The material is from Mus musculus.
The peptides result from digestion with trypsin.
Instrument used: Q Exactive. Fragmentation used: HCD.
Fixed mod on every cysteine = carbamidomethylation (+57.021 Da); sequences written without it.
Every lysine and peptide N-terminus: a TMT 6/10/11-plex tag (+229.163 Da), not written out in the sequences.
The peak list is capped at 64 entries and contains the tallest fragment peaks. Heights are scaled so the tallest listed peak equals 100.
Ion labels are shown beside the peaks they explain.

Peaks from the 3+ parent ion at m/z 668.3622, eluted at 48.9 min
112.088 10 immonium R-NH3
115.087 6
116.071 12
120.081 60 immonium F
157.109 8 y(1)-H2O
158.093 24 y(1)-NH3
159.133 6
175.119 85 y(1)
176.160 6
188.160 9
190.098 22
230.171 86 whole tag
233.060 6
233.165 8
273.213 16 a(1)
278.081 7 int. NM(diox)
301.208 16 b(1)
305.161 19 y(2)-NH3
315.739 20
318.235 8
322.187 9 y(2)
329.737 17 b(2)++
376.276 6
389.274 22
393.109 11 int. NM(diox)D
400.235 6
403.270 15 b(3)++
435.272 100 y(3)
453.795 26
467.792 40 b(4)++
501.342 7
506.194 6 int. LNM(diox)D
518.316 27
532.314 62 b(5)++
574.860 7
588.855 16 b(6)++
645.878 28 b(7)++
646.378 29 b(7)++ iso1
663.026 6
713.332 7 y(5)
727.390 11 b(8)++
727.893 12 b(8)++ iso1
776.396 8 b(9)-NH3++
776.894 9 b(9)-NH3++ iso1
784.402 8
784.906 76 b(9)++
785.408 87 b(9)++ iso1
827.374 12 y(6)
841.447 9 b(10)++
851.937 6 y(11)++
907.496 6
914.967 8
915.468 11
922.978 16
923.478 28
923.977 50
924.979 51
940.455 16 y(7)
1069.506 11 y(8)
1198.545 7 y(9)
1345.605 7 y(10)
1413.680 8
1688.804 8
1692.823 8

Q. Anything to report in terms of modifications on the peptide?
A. Yes; dioxidation on M8.

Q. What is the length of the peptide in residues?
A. It contains 12 residues.

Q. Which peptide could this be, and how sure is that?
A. AKFEELNM(diox)DLFR
Confidence: high
Runners-up: none

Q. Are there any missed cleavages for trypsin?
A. Yes: after K2 (1 in all).

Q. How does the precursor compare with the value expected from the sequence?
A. The theoretical m/z is 668.3606, which gives an error of +2.4 ppm.